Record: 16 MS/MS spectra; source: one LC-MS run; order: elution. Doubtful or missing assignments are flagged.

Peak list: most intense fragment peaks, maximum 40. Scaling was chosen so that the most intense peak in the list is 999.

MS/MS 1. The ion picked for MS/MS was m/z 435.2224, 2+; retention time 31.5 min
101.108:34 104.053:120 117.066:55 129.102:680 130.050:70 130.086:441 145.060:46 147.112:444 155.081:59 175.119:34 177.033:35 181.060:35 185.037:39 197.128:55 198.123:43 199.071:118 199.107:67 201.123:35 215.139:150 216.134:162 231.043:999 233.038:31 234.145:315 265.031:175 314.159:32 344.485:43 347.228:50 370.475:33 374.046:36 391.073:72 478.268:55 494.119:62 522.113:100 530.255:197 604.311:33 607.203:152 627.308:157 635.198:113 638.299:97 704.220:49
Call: ELPPEER - toss-up, 45%
Marked peaks:
y1	175.12
y4	530.26
y5	627.31
y5(2+)	314.16
a2	215.14

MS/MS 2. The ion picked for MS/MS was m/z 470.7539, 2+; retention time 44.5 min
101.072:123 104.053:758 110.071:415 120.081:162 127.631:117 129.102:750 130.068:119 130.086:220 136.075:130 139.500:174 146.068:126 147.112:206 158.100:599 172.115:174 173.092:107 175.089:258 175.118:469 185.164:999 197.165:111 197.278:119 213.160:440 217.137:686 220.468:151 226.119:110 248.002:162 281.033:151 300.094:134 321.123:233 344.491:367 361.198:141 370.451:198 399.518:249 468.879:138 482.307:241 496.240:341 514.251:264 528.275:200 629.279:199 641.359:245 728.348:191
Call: VLVDW[Oxidation]HR - toss-up, 55%; else VLVDWH[Oxidation]R - long shot, 10%
Marked peaks under the best match:
y1	175.12
y3	514.25
y4	629.28
y5	728.35
b2	213.16
y3-18	496.24
a2	185.16
immonium H	110.07

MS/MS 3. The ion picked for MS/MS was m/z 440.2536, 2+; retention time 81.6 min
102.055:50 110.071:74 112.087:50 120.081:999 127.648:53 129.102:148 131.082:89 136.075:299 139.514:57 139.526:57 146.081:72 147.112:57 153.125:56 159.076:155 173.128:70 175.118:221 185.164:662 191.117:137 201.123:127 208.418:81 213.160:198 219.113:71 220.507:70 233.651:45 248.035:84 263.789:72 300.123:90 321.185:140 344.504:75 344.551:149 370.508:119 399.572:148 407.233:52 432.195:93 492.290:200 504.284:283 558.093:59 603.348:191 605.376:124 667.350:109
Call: VLYPM[Oxidation]LK - likely, 70%
Marked peaks:
y1	147.11
y3	407.23
y4	504.28
y5	667.35
b2	213.16
y1-18	129.10
y5-64	603.35
a2	185.16
immonium Y	136.08

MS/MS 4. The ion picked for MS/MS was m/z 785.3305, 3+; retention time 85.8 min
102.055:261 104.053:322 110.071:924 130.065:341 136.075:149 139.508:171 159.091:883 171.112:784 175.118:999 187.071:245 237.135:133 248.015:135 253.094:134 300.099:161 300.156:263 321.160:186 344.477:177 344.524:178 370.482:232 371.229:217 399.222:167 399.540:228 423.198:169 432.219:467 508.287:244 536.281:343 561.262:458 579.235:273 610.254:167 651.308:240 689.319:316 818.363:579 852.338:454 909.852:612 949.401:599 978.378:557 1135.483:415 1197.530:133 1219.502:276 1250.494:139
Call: IGEVHDGAATMDWMEQEQER plus a sodium ion in place of a proton (+21.982 Da), site not determined - very likely, 90%
Marked peaks:
y1	175.12
y3	432.22
y4	561.26
y5	689.32
y6	818.36
y7	949.40
y8	1135.48
y14(2+)	852.34
y15(2+)	909.85
y16(2+)	978.38
b2	171.11
b3	300.16
b4	399.22
b5	536.28
b6	651.31
b12	1219.50
b12(2+)	610.25
a4	371.23
a5	508.29
int GE	187.07
int VH	237.14
int HD	253.09
int GEVH	423.20
immonium E	102.06
immonium M	104.05
immonium H	110.07
immonium W	159.09

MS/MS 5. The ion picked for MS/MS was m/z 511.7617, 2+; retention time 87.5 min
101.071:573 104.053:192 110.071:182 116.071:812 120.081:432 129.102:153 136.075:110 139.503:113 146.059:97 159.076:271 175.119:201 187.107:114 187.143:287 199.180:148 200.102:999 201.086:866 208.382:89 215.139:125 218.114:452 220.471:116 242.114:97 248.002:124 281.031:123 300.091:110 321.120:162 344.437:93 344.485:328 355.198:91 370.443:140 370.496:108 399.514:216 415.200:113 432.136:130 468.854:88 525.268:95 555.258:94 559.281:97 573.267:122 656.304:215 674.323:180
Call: TGTLSMTIQA - toss-up, 60%
Marked peaks:
y2	218.11
b2	159.08
y2-18	200.10
y2-17	201.09
b3-18	242.11
b4-18	355.20
b6-18	573.27
b7-18	674.32
immonium Q	101.07
immonium M	104.05

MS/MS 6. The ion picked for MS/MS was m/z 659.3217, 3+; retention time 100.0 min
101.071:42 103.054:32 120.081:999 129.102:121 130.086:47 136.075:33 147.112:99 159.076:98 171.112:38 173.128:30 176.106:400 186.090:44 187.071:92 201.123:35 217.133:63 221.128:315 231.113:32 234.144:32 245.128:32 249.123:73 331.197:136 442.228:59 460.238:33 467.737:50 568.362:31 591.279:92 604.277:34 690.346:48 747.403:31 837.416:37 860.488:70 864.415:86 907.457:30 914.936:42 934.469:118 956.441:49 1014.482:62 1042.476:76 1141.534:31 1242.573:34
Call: no peptide assigned

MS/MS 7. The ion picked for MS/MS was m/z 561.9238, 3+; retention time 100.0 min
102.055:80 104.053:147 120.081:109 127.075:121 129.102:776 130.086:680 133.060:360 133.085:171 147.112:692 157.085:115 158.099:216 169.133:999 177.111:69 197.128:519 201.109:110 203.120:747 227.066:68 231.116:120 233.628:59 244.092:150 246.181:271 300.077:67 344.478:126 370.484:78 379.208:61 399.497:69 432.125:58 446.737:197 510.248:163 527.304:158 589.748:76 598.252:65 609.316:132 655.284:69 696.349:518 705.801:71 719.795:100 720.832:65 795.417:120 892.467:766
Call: DQLLENLQEGMEVK with a calcium ion in place of two protons (+37.947 Da) (unlocalised) - toss-up, 40%
Marked peaks:
y1	147.11
y2	246.18
y12(2+)	720.83
b2	244.09
y1-18	129.10
y1-17	130.09
y11-18(2+)	655.28
b2-17	227.07
immonium E	102.06
immonium M	104.05

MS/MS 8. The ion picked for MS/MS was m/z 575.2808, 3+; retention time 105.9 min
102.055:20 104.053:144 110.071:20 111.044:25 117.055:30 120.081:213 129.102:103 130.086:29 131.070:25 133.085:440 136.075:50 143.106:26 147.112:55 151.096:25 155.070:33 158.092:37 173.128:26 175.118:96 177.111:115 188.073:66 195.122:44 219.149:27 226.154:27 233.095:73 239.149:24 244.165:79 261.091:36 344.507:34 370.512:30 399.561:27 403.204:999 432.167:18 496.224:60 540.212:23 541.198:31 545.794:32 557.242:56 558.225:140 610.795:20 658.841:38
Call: MEFPEPVISIAVEPK with a calcium ion in place of two protons (+37.947 Da) (unlocalised) - long shot, 35%
Marked peaks:
y1	147.11
y2	244.17
y12(2+)	658.84
b2	261.09
y1-18	129.10
y1-17	130.09
y2-18	226.15
a2	233.10
immonium E	102.06
immonium M	104.05
immonium F	120.08

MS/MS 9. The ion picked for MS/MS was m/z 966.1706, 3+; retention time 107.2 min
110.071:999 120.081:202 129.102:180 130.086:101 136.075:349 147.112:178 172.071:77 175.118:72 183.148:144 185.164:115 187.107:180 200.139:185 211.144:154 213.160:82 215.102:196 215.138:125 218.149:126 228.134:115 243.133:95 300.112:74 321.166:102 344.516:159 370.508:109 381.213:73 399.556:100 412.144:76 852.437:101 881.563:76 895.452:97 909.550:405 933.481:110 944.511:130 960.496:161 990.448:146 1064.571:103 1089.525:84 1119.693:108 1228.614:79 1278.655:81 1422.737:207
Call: GGTRPITLIPIYIGYEHVM[Oxidation]EVGTYAK isolated at M+2 - toss-up, 55%
Marked peaks:
y1	147.11
y2	218.15
y3	381.21
b9	909.55
b11	1119.69
b19(2+)	1064.57
y1-18	129.10
y1-17	130.09
y2-18	200.14
immonium H	110.07
immonium Y	136.08

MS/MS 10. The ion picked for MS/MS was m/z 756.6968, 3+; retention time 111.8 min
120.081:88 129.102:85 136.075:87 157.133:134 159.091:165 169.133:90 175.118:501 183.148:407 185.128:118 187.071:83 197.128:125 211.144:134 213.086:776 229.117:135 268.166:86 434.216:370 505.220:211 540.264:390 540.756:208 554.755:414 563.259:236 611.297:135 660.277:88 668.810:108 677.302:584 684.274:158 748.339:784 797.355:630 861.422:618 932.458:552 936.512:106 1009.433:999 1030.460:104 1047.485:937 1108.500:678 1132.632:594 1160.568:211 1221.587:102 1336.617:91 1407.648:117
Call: WD[Dehydrated]RDELPDVIDALANEMQR - toss-up, 40%; else WDRD[Dehydrated]ELPDVIDALANEMQR - toss-up, 40%; else WDRDE[Dehydrated]LPDVIDALANEMQR - long shot, 5%
Marked peaks under the best match:
y1	175.12
y3	434.22
y4	563.26
y5	677.30
y6	748.34
y7	861.42
y8	932.46
y9	1047.49
y10	1160.57
b5	684.27
b6	797.36
b8	1009.43
b8(2+)	505.22
b9	1108.50
b9(2+)	554.76
b10	1221.59
b10(2+)	611.30
b11	1336.62
b11(2+)	668.81
b12	1407.65
y5-17	660.28
y9-17	1030.46
int AL-28	157.13
int LP-28	183.15
int AL	185.13
int DA	187.07
int LP	211.14
int PD	213.09
int ID	229.12
int PDVID	540.26
immonium W	159.09

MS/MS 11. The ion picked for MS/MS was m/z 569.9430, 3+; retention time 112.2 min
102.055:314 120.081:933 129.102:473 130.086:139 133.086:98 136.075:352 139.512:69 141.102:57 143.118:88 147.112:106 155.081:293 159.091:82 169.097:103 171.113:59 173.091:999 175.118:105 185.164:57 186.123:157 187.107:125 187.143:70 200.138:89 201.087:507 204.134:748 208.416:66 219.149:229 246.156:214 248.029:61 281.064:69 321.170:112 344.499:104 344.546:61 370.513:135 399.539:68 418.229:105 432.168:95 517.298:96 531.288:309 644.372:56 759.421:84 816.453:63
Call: AEFYSEVLTIVVDGK plus a calcium ion in place of two protons (+37.947 Da), site not determined - toss-up, 40%
Marked peaks:
y1	147.11
y2	204.13
y4	418.23
y5	517.30
b2	201.09
y1-18	129.10
y1-17	130.09
y2-18	186.12
y2-17	187.11
a2	173.09
immonium E	102.06
immonium F	120.08
immonium Y	136.08

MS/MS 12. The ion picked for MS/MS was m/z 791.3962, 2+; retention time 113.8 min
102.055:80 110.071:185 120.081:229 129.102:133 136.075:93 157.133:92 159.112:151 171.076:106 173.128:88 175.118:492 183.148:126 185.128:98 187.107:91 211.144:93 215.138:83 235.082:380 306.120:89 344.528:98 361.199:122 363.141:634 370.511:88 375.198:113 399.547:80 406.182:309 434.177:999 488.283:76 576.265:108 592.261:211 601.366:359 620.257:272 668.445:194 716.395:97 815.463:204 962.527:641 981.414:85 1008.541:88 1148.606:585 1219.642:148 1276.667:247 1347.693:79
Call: HN[Ammonia-loss]AGAWFVDLLAER - likely, 75%
Marked peaks:
y1	175.12
y3	375.20
y4	488.28
y5	601.37
y6	716.40
y7	815.46
y8	962.53
y9	1148.61
y10	1219.64
y11	1276.67
y12	1347.69
b2	235.08
b3	306.12
b4	363.14
b5	434.18
b6	620.26
b9	981.41
a5	406.18
a6	592.26
int LA-28	157.13
int LA	185.13
immonium E	102.06
immonium H	110.07
immonium F	120.08

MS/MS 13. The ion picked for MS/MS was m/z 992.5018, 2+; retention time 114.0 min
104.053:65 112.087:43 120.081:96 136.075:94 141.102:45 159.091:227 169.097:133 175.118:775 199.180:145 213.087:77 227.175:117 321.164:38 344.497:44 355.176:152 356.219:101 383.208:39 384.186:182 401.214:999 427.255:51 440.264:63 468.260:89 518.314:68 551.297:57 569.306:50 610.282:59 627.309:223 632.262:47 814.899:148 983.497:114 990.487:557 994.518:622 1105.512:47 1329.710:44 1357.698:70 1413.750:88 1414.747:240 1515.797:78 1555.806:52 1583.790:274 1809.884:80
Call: no confident match

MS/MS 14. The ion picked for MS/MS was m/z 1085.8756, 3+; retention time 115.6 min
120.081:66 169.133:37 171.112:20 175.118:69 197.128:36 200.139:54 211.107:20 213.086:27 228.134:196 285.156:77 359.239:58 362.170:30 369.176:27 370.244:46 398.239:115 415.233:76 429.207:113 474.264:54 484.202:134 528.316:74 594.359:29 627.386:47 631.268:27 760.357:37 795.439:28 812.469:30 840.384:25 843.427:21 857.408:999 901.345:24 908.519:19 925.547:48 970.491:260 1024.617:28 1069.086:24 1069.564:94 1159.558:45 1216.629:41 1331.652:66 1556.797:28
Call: NLGIPVFAIVDTNSDPDGVDFVIPGNDDAIR - near certain, 99%
Elemental formula: C144H223N37O49
Marked peaks:
y1	175.12
y3	359.24
y4	474.26
y7	760.36
y8	857.41
y8(2+)	429.21
y9	970.49
y10	1069.56
y11	1216.63
y12	1331.65
b2	228.13
b3	285.16
b4	398.24
b6	594.36
b8	812.47
b9	925.55
b10	1024.62
b15	1556.80
y8-17	840.38
b2-17	211.11
b8-17	795.44
b9-17	908.52
a2	200.14
a4	370.24
int PV-28	169.13
int LG	171.11
int PV	197.13
int DP	213.09
int VDF	362.17
int PDGV	369.18
int PVFA	415.23
int PDGVD	484.20
int PVFAI	528.32
int PVFAIV	627.39
int PDGVDF	631.27
immonium F	120.08

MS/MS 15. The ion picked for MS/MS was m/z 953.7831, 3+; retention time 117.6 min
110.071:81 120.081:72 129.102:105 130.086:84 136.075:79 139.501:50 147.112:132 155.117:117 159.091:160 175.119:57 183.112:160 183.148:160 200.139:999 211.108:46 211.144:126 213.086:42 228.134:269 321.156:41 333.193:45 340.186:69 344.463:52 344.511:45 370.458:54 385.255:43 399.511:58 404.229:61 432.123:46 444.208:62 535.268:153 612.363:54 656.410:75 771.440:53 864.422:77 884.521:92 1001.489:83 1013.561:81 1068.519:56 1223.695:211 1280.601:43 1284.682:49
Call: NLTDYGAFVDLGGVDGLLHITDMAWK and a calcium ion in place of two protons (+37.947 Da), position not fixed by the fragments - toss-up, 40%
Marked peaks:
y1	147.11
y2	333.19
y3	404.23
y4	535.27
y7	864.42
y8	1001.49
y11	1284.68
b2	228.13
b4	444.21
y1-18	129.10
y1-17	130.09
b2-17	211.11
a2	200.14
immonium H	110.07
immonium F	120.08
immonium Y	136.08
immonium W	159.09

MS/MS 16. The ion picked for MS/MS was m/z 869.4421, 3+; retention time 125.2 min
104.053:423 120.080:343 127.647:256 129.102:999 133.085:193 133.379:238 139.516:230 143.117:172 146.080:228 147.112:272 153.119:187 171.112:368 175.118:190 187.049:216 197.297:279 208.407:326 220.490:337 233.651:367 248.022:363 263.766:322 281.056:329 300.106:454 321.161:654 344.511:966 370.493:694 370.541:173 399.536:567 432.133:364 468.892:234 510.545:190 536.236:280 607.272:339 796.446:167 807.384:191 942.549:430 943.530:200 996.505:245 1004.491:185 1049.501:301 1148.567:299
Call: QIIEAVAAMSVMDVVELISAMEEK - very likely, 90%
Elemental formula: C112H192N26O38S3
Marked peaks:
y1	147.11
y4	536.24
y5	607.27
y7	807.38
y9	1049.50
y10	1148.57
b8	796.45
y1-18	129.10
b10-18	996.51
immonium M	104.05

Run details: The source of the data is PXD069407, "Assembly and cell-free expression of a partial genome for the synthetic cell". PURE reactions (37 °C, 16 h) digested overnight with trypsin in ammonium bicarbonate; nano-LC C18 (50 cm, 105 min gradient) on Q Exactive Plus, data-dependent top-10 HCD. Recorded for this sample: material: cell-free expression reaction (PURE system); time: 16 h at 37 °C; extract: tryptic digest. Protein digestion was performed with trypsin.